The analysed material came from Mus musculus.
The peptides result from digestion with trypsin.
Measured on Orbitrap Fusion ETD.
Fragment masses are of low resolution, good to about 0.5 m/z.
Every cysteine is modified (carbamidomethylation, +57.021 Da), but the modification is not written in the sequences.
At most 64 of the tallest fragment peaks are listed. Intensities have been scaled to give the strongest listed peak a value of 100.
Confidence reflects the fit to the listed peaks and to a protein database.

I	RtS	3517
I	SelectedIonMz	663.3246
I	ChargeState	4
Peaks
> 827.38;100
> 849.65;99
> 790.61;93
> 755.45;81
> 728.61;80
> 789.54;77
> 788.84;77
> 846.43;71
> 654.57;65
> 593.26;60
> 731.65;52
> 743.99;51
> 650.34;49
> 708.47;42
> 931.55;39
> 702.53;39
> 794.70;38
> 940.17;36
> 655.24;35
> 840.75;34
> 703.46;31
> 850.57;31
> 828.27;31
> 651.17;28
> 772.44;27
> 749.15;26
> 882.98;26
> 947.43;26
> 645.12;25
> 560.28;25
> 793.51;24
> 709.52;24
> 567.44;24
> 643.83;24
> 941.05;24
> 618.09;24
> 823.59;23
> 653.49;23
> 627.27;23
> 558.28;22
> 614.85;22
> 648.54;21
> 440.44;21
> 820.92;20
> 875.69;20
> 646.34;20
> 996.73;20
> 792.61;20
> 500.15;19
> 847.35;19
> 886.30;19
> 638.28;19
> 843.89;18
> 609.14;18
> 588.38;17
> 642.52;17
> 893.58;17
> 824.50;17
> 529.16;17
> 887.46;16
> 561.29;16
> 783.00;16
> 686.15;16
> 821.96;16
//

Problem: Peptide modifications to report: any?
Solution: Modifications to report: none.

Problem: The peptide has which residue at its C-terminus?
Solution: Lysine, symbol K.

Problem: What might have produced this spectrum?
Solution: NGDTASPKEYTAGREADDIVNWLK (high, 99%)

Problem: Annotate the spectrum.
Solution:
827.38  y22^3
789.54  b15^2
846.43  y23^3
731.65  y19^3
743.99  y13^2
708.47  y12^2
702.53  y18^3
794.70  y14^2
940.17  b18^2
772.44  y6
560.28  y4
996.73  b19^2
529.16  b6-NH3